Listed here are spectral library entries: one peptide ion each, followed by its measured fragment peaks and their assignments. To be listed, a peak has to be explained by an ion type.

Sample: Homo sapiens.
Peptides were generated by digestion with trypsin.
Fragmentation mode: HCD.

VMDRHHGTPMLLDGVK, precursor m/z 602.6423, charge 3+
129.1027 23 y1-H2O+
130.0868 20 y1-NH3+
147.1127 40 y1+
203.1208 12 a2+
229.1002 9 internal PM
303.2024 44 y3+
388.6852 18 b6++
417.1947 36 b7++
418.2297 16 y4+
436.7519 27 y8++
458.7137 44 b8-H2O++
467.7199 26 b8++
502.2448 23 b4+
570.2953 20 internal PMLLD
581.7654 14 b10++
582.2676 14 b10++ isotope
584.3101 20 y11++
596.6395 40 precursor-H2O+++
638.3041 26 b11++
639.3041 62 b5+
644.3984 21 y6+
752.3614 13 b13++
775.4409 18 y7+
780.8768 19 b14++
781.3773 20 b14++ isotope
788.4121 14 y14++
853.9236 17 y15++
872.4903 100 y8+
916.4195 16 b8-H2O+
934.4312 17 b8+
Est. probability: 99%